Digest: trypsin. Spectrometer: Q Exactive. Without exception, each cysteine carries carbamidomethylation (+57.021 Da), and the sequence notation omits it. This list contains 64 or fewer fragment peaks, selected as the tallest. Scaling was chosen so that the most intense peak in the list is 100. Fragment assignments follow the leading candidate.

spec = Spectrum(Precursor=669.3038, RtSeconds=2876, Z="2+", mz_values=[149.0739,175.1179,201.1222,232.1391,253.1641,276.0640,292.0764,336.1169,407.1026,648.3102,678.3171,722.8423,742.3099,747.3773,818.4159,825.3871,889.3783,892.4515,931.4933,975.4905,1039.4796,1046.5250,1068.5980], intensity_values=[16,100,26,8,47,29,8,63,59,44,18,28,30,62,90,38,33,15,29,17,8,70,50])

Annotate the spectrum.
175.1179 = y1 +R | 648.3102 = y5 | 747.3773 = y6 +V | 818.4159 = y7 +A | 931.4933 = y8 +L | 1046.5250 = y9 +D | 292.0764 = b2 +MC | 407.1026 = b3 +D | 276.0640 = int CD

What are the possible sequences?
MCDLAVECALR
Confidence in the match: 0.99
Competing matches: none

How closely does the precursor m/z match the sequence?
From the calculated m/z, 669.3042, an error of -0.5 ppm follows.

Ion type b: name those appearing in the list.
b2 and b3.

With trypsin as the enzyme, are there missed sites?
None present.

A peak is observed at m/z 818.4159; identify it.
m/z 818.4159: y7, the last 7 residues (AVECALR), charge 1+.